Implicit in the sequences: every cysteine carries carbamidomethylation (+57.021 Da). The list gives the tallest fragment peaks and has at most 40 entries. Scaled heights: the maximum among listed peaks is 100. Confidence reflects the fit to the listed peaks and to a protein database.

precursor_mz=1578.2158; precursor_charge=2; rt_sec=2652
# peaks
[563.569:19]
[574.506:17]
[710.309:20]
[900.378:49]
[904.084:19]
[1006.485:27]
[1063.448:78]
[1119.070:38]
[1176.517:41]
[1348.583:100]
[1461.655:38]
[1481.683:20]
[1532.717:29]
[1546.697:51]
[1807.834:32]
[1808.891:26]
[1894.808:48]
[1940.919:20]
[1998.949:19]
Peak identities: y12 1348.583, y9 1063.448, y8 900.378, y17 1894.808, y10 1176.517, y13 1461.655, b17 1807.834, y14 1532.717, b9 1006.485
Candidates, best first:
1. FSTSNDQIISPASQM[Oxidation]ALGDIYAN[Ammonia-loss]NNQNDK: outside chance, 10%
2. FSTSNDQIISPASQM[Oxidation]ALGDIYANN[Ammonia-loss]NQNDK: outside chance, 10%
3. FSTSNDQIISPASQM[Oxidation]ALGDIYANNN[Ammonia-loss]QNDK: outside chance, 10%
4. FSTSNDQIISPASQM[Oxidation]ALGDIYANNNQN[Ammonia-loss]DK: outside chance, 10%

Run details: Species: Prevotella intermedia ATCC 25611 = DSM 20706. Experimental condition: strain: ATCC 25611. The peptides result from digestion with trypsin. MS/MS acquired on Orbitrap Fusion Lumos.